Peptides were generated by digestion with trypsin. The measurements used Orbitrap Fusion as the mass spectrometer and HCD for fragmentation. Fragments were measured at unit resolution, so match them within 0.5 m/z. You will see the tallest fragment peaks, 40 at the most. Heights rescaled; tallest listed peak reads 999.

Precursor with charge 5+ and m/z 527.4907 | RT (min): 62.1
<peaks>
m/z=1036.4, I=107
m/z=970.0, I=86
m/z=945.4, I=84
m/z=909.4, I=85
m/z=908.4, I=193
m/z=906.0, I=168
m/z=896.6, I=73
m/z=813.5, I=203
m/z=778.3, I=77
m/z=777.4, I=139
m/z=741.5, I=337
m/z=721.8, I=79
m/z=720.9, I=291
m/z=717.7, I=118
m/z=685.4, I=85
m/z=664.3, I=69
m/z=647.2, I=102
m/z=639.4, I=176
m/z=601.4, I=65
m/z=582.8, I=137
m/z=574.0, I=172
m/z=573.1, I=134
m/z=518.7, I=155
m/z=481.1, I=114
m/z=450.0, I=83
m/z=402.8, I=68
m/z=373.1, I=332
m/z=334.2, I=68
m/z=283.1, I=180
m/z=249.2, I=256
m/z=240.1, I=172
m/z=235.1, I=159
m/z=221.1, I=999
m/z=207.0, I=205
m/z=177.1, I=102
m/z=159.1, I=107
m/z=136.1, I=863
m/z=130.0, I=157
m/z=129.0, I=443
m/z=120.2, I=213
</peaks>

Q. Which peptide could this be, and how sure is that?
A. TFYAVLKGTVLYLQKDEYKPEK
Estimated probability: 99%

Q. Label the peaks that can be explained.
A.
a2	221.1
immonium Y	136.1
y1-H2O	129.0
y19 3+	741.5
y3	373.1
y11 2+	720.9
b2	249.2
immonium F	120.2
y7	908.4
y10 2+	639.4
y15 2+	906.0
y8 2+ or y12 3+	518.7
y12 2+	777.4
y9 2+	582.8
y11 3+	481.1
y8	1036.4
y16 3+ or y5-NH3	647.2
y16 2+	970.0
y7 M+1	909.4
y5	664.3